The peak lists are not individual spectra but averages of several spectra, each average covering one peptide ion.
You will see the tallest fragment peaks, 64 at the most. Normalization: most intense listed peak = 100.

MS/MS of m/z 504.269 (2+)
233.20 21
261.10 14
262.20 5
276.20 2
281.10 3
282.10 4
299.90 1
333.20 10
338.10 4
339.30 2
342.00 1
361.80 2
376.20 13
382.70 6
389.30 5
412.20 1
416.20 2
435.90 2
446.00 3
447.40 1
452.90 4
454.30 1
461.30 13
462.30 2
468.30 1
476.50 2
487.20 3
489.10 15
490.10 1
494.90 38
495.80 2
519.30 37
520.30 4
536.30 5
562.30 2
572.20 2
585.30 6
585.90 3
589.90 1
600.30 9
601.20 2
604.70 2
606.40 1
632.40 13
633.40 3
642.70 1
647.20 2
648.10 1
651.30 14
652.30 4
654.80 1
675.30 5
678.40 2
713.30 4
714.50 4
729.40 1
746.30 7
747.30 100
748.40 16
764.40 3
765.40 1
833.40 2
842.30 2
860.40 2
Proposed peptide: FIDIWASR
ID confidence: almost certain, 99%
Modified residues: none; Formula: C48H70N12O12; Theoretical neutral mass: 1006.5236 Da; Share of listed intensity explained: 70%; Source protein: Uncharacterized WD repeat-containing protein C3D6.12 (SPBC3D6.12, P87177); Residues: 822-829; Taxon: Schizosaccharomyces pombe; Residues the ladder does not order: F1-I2, S7-R8
Peak identities:
233.20 21 a2
261.10 14 b2
262.20 5 n/a
276.20 2 n/a
281.10 3 n/a
282.10 4 n/a
299.90 1 n/a
333.20 10 y3
338.10 4 n/a
339.30 2 n/a
342.00 1 n/a
361.80 2 n/a
376.20 13 b3
382.70 6 n/a
389.30 5 n/a
412.20 1 n/a
416.20 2 n/a
435.90 2 n/a
446.00 3 n/a
447.40 1 n/a
452.90 4 n/a
454.30 1 n/a
461.30 13 a4
462.30 2 n/a
468.30 1 n/a
476.50 2 n/a
487.20 3 n/a
489.10 15 b4
490.10 1 b4 iso1
494.90 38 p-H2O^2
495.80 2 n/a
519.30 37 y4
520.30 4 y4 iso1
536.30 5 n/a
562.30 2 n/a
572.20 2 n/a
585.30 6 n/a
585.90 3 n/a
589.90 1 n/a
600.30 9 n/a
601.20 2 n/a
604.70 2 n/a
606.40 1 n/a
632.40 13 y5
633.40 3 y5 iso1
642.70 1 n/a
647.20 2 n/a
648.10 1 n/a
651.30 14 n/a
652.30 4 n/a
654.80 1 n/a
675.30 5 b5
678.40 2 n/a
713.30 4 n/a
714.50 4 n/a
729.40 1 n/a
746.30 7 b6
747.30 100 y6
748.40 16 y6 iso1
764.40 3 n/a
765.40 1 n/a
833.40 2 n/a
842.30 2 y7-H2O
860.40 2 n/a

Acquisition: Organism of origin: Schizosaccharomyces pombe. Which fragmentation method? CID. Fragment m/z values are accurate only to about 0.5.